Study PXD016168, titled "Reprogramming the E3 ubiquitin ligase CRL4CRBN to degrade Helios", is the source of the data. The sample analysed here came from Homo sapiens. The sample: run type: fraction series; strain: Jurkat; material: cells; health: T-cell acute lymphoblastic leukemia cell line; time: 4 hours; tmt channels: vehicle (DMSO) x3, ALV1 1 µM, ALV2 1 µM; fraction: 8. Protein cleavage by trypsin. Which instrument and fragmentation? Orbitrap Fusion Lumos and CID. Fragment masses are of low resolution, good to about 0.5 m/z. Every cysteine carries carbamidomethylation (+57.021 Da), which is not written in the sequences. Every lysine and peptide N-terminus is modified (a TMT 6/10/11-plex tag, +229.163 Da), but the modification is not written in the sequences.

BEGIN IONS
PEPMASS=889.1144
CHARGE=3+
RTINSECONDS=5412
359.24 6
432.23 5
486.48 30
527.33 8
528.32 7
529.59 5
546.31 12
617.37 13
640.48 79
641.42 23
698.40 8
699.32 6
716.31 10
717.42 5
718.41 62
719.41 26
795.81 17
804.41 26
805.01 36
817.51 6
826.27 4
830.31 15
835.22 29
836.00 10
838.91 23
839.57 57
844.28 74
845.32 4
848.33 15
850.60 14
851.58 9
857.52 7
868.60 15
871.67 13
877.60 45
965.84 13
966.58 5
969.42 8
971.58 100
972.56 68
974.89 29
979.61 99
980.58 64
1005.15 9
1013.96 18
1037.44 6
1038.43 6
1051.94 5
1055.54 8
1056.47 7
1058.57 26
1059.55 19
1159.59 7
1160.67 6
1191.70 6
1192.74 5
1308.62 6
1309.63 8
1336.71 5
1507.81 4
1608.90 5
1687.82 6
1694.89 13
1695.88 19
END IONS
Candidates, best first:
  EPALPLEPDSGGNTSPGVTANGEAR (99%)
Mods: only the fixed ones | Molecular formula: C109[13C]4H182N31[15N]O42 | Calculated monoisotopic mass: 2664.3194 Da | Precursor mass error: +0.7 ppm | Explained intensity: 71% | Bond coverage: 14 of 24 | Observed mass: 2664.321 Da | Residues the ladder does not order: P2-A3, P5-L6, P8-D9, S10-N13, P16-G17, G22-R25
Assigned peaks: b1 = 359.24; y4 = 432.23; y10++ = 486.48; b3 = 527.33; y5 = 546.31; y6 = 617.37; b4 = 640.48; b4 iso1 = 641.42; y7 = 718.41; y7 iso1 = 719.41; y17++ or b14-H2O++ = 795.81; b14++ = 804.41; y8 = 817.51; b15-H2O++ = 838.91; y18++ = 844.28; b15++ = 848.33; b6 = 850.60; b6 iso1 = 851.58; y9-NH3 = 857.52; b18-H2O++ = 965.84; y10 = 971.58; y10 iso1 = 972.56; b18++ = 974.89; b7 = 979.61; b7 iso1 = 980.58; y21++ = 1013.96; y11 = 1058.57; y11 iso1 = 1059.55; y12 = 1159.59; y12 iso1 = 1160.67; b9 = 1191.70; b9 iso1 = 1192.74; b15 = 1694.89